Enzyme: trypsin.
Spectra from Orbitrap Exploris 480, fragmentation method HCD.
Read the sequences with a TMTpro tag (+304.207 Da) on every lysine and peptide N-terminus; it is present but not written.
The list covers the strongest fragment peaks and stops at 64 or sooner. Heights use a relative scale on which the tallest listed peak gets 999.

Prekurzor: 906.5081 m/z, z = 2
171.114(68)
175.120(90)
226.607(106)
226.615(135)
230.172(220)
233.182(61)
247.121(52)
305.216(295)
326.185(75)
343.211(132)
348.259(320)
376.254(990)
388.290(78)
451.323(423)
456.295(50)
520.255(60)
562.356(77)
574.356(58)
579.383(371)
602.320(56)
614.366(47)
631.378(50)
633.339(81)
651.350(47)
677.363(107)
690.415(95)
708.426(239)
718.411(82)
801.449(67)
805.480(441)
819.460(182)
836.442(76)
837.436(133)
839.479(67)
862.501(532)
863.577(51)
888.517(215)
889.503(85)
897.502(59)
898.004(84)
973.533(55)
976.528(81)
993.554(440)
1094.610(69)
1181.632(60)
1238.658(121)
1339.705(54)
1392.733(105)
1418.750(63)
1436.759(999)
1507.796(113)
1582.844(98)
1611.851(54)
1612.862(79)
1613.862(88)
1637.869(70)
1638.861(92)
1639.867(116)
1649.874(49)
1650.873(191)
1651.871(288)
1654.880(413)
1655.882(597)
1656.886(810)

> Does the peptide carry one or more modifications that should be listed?
No, none.

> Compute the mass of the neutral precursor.
A neutral mass of 1811.002 Da follows from (m/z − 1.00728) × 2.

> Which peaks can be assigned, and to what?
- 1436.759: y15
- 376.254: b1
- 993.554: y10
- 348.259: a1
- 305.216: intact tag
- 819.460: b6
- 343.211: y3
- 1238.658: y13
- 690.415: a5
- 175.120: y1
- 898.004: parent-H2O 2+ isotope
- 718.411: b5
- 976.528: y10-NH3
- 326.185: y3-NH3
- 1094.610: y11
- 801.449: b6-H2O
- 839.479: y8
- 1418.750: y15-H2O
- 1181.632: y12
- 897.502: parent-H2O 2+
- 574.356: b3
- 973.533: b8
- 1339.705: y14
- 456.295: y4
- 631.378: b4
- 614.366: y6

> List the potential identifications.
APTGSTPGPQGTLPAR 99%

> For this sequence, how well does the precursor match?
Calculated m/z: 906.5004; error: +8.5 ppm.

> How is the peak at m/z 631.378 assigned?
Assignment for m/z 631.378: b4, i.e. the first 4 residues (APTG), charge 1+.

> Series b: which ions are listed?
b1, b3, b4, b5, b6 and b8.